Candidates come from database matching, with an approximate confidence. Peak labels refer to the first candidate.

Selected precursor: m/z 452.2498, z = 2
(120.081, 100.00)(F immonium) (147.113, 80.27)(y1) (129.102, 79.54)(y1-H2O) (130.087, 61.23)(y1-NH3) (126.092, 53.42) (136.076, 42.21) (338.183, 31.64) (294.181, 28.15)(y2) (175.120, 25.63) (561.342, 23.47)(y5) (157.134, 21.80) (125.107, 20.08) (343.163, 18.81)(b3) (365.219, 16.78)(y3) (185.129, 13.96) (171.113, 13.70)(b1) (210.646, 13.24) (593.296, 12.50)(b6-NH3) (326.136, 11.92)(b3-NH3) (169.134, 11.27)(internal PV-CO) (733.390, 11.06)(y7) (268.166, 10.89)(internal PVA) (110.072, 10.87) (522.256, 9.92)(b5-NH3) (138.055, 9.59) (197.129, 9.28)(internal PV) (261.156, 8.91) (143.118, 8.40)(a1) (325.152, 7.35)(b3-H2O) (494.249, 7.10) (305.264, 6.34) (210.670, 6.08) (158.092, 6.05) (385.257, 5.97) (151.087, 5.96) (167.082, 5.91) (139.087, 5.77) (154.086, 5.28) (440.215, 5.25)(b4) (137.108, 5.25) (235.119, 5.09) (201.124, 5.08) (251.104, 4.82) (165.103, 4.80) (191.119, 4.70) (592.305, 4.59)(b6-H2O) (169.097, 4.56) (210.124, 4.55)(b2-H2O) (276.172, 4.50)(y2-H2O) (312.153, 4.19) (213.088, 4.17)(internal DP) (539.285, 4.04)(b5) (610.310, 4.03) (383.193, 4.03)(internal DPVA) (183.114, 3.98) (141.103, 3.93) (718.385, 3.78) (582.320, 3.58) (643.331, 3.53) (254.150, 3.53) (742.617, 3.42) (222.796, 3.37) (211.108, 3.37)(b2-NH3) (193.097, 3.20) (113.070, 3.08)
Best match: [Acetyl]-KGDPVAFK - good, 90%
Modified residues: acetylation on the N-terminus | Calculated mass: 902.4862 Da | Error: -1.2 ppm | Share of listed intensity explained: 59% | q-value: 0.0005 | Protein match: Acetyl-CoA acetyltransferase (phaA, P14611) | Position in protein: 208-215 | Taxon: Cupriavidus necator | Residues the ladder does not order: G2-D3

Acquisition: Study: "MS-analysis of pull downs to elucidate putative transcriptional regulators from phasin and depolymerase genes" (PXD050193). This sample is of Cupriavidus necator H16 origin. Sample conditions: strain: Re2058/pCB113 (derived from H16); material: promoter pull-down eluate from crude protein extract; medium: mineral salts medium with canola oil and urea; treatment: promoter DNA pull-down. The protease here was trypsin. Instrument used: Q Exactive HF. Where isotope peaks gave a fragment's charge, it was converted to its singly charged m/z.